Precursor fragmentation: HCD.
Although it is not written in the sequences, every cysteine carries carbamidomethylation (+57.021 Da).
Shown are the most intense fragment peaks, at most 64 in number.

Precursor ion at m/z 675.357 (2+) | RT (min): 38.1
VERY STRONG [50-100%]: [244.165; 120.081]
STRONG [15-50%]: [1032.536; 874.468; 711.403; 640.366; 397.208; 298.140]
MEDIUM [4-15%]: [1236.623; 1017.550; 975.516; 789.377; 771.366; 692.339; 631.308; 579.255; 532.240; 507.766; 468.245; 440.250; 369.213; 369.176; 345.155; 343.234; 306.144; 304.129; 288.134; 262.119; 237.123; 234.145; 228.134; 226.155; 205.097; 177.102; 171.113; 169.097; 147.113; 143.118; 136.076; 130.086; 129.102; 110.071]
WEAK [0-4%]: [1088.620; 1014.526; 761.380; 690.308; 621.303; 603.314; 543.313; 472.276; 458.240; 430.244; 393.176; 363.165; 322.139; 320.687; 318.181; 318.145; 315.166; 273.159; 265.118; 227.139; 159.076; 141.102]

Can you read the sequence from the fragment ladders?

For precursor m/z 675.357 and charge 2+: neutral mass 1348.699 Da.

y ions read from the C-terminal end; the starting point is water plus a proton (19.018):
y1 147.113: +128.095 = K
y2 244.165: +97.052 = P
y3 343.234: +99.069 = V
y4 472.276: +129.042 = E
y5 543.313: +71.037 = A
y6 640.366: +97.053 = P
y7 711.403: +71.037 = A
y8 874.468: +163.065 = Y
y9 975.516: +101.048 = T
y10 1032.536: +57.020 = G
y12 1236.623: +204.087 = a gap (could be F + G, in either order)
MH+ exceeds the last y ion by 113.08, corresponding to L/I

b ladder (N-terminus first), start = proton (1.007):
b2 171.113: +170.106 = a gap (could be A + V, or G + L/I, in either order)
b3 318.181: +147.068 = F

b 171.113 plus y 1236.623 differs from the neutral mass plus two protons by 57.02 = G

Sequence matched: LGFGTYAPAEVPK (theoretical mass 1348.703 Da). The steps do not tell L from I, so the letters chosen there are not shown by the ladders.

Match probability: 99%
Peak identities: 120.08 = immonium F, 129.10 = y1-H2O, 130.09 = y1-NH3, 136.08 = immonium Y, 141.10 = int. AP-CO, 143.12 = a2, 147.11 = y1, 159.08 = int. GT, 169.10 = int. AP, 171.11 = b2, 177.10 = int. GF-CO, 205.10 = int. GF, 226.16 = y2-H2O, 227.14 = y2-NH3, 237.12 = int. TY-CO, 244.17 = y2, 262.12 = int. GFG, 265.12 = int. TY, 288.13 = int. FGT-H2O, 298.14 = int. PAE, 304.13 = int. GTY-H2O, 306.14 = int. FGT, 318.18 = b3, 320.69 = y6^2, 322.14 = int. GTY, 343.23 = y3, 363.17 = int. GFGT, 369.18 = int. APAE, 393.18 = int. GTYA, 397.21 = int. PAEV, 458.24 = b5-H2O, 472.28 = y4, 507.77 = y10-H2O^2, 543.31 = y5, 621.30 = b6-H2O, 640.37 = y6, 692.34 = b7-H2O, 711.40 = y7, 874.47 = y8, 975.52 = y9, 1014.53 = y10-H2O, 1032.54 = y10, 1236.62 = y12